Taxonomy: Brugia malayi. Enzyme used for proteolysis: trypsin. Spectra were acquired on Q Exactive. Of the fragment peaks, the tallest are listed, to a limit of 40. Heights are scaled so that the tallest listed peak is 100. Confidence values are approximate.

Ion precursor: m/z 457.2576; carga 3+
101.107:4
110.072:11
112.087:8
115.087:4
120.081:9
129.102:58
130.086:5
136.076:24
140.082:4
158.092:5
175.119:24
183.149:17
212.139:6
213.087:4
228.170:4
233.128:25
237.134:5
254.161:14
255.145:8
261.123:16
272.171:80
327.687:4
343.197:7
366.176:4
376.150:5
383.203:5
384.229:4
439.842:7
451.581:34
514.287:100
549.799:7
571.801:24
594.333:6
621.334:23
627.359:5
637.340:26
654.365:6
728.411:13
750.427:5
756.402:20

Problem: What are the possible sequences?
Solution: KVDPYIPREPR
Posterior probability: 0.99
Competing matches: none

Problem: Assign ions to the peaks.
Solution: a1 = 101.107; imm(R-NH3) = 112.087; imm(Y) = 136.076; y1-NH3 = 158.092; y1 = 175.119; internal DP = 213.087; b2 = 228.170; internal PY-CO = 233.128; y2-H2O = 254.161; y2-NH3 = 255.145; internal PY = 261.123; y2 = 272.171; y5 2+ = 327.687; b3 = 343.197; internal DPY = 376.150; y3-H2O = 383.203; y6 2+ = 384.229; precursor-NH3 3+ = 451.581; y8 2+ = 514.287; b9 2+ = 549.799; y9 2+ = 571.801; y10 2+ = 621.334; internal PYIPR = 627.359; y5-NH3 = 637.340; y5 = 654.365; y6-NH3 = 750.427; internal PYIPRE = 756.402

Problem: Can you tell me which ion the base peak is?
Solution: At m/z 514.287: y8 2+, corresponding to the last 8 residues (PYIPREPR), charge 2+.